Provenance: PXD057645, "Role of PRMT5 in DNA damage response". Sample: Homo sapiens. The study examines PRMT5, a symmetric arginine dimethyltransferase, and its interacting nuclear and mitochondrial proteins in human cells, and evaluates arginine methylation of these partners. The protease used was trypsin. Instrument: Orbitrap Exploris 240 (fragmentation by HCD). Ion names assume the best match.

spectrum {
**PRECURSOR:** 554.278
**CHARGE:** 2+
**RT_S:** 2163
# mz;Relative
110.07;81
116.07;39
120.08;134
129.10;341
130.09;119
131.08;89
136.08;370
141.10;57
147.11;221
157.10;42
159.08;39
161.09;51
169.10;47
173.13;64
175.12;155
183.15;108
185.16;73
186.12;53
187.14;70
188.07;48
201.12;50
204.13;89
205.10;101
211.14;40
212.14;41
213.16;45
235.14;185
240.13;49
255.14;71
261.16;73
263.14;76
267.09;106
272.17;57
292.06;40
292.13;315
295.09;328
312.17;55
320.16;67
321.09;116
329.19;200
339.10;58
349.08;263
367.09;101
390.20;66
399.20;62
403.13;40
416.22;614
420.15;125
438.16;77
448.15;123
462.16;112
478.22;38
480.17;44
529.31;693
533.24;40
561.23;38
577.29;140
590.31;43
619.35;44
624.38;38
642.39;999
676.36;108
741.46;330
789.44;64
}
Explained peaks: y6 at 642.39; y5 at 529.31; y4 at 416.22; y7 at 741.46; b4-H2O at 349.08; y3 at 329.19; y1 at 175.12; b5-H2O at 448.15; b4 at 367.09; int(GT-CO) at 131.08; int(VL-CO) at 185.16; y2-NH3 at 255.14; int(TV-CO) at 173.13; y4-NH3 at 399.20; a4 at 339.10; y2 at 272.17; y3-NH3 at 312.17; int(TV) at 201.12; int(VL) at 213.16; int(GT) at 159.08; y6-H2O at 624.38; b6-H2O at 561.23
Ranking:
1. GC[Trioxidation]GTVLLSGPR [highly likely, 85%]
Modified residues: trioxidation on C2
Molecular formula: C44H78N14O17S
Explained intensity: 49%
Backbone bonds with an ion: 7 of 10
Residues the ladder does not order: G1-T4